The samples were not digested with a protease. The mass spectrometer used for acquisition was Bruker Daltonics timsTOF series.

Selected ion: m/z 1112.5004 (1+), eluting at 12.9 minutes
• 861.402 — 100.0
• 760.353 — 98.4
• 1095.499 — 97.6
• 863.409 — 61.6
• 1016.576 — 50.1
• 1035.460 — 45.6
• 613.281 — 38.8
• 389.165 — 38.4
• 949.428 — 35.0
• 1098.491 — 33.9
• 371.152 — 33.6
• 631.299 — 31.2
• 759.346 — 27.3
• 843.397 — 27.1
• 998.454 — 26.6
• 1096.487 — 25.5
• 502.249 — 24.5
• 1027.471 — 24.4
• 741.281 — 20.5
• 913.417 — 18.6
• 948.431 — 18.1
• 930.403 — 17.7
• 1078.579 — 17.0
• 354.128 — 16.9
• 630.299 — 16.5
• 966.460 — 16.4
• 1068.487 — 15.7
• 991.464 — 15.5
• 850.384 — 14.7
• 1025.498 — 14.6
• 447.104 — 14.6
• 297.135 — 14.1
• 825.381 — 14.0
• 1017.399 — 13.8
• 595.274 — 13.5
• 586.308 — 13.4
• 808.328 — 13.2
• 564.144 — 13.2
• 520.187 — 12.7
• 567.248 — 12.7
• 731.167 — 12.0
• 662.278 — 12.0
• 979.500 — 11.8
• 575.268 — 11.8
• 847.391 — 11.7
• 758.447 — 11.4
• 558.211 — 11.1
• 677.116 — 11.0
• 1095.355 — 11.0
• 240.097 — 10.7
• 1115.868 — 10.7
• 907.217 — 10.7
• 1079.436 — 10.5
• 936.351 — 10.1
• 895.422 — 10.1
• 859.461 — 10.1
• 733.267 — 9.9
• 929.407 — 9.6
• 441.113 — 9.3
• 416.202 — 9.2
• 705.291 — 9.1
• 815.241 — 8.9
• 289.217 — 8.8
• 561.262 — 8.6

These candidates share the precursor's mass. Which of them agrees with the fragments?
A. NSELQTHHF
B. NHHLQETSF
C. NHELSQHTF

Result: B, NHHLQETSF. Matched ions (b and y): 1 for A, 6 for B and 2 for C.

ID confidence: very strong, 99%
Assigned peaks:
- 389.165: b3
- 502.249: b4
- 613.281: b5-NH3
- 630.299: b5
- 759.346: b6
- 861.402: y7
- 929.407: b8-H2O
- 930.403: b8-NH3
- 998.454: y8